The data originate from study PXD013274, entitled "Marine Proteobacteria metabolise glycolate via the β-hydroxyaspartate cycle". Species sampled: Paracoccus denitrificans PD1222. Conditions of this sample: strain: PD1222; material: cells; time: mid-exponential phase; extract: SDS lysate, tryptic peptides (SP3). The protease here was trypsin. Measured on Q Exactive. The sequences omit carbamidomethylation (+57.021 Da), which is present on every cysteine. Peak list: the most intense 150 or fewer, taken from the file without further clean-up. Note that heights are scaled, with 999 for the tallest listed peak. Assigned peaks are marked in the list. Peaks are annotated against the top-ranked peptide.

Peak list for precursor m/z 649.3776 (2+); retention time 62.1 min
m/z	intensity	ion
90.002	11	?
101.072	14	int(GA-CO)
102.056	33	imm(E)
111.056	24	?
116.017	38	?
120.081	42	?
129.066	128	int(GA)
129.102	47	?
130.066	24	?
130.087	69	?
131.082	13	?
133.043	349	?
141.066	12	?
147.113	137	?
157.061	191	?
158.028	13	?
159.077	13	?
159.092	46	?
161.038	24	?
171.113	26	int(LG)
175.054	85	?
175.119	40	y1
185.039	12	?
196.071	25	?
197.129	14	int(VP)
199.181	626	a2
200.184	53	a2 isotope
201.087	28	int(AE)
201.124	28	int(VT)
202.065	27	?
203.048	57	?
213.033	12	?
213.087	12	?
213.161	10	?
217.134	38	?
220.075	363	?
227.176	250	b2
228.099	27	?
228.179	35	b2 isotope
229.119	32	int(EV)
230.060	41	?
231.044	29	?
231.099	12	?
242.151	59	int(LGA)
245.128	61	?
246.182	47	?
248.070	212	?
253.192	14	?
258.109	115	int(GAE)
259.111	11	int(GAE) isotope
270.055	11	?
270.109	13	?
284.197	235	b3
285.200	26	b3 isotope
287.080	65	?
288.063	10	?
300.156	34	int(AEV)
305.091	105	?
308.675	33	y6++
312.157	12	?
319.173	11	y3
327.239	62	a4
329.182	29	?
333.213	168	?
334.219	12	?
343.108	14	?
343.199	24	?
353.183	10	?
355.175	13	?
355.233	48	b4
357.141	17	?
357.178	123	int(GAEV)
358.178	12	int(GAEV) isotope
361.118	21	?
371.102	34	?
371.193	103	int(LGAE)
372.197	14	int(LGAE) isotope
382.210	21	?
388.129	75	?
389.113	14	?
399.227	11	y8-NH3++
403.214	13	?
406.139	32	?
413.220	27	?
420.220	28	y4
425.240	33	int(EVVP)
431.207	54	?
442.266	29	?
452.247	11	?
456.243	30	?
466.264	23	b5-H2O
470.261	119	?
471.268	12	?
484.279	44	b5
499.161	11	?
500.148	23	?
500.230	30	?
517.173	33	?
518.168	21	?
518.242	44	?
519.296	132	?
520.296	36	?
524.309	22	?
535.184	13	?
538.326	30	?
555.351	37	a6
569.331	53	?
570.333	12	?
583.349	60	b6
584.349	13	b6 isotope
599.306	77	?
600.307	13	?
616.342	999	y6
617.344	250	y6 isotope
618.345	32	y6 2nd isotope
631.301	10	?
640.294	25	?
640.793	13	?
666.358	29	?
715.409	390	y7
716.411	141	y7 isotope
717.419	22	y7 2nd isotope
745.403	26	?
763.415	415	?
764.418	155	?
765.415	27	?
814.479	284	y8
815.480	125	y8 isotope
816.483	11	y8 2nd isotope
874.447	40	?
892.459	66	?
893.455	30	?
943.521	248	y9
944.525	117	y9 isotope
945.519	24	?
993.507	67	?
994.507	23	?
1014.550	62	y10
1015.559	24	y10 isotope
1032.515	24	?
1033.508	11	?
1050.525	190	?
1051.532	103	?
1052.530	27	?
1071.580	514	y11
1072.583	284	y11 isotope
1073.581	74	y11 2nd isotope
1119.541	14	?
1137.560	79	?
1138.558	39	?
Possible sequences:
* LLGAEVVPVTSGR, probability 0.99
Monoisotopic mass: 1296.7402 Da; Matched intensity: 54%; Backbone bonds with an ion: 9 of 12; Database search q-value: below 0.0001; Protein: Tryptophan synthase beta chain (trpB, A1B8L3); Species: Paracoccus denitrificans; Order not shown by the fragments: P8-V9, S11-G12
Another precursor seems to contribute: CSGTEPFWSVK/2 at m/z 649.30, with y1 147.11, y2 246.18, b2 248.07, b3 305.09, y3 333.21, b4 406.14, y4 519.30, b5 535.18, y5 666.36, y6 763.42, y7 892.46, y8 993.51, y9 1050.53, y10 1137.56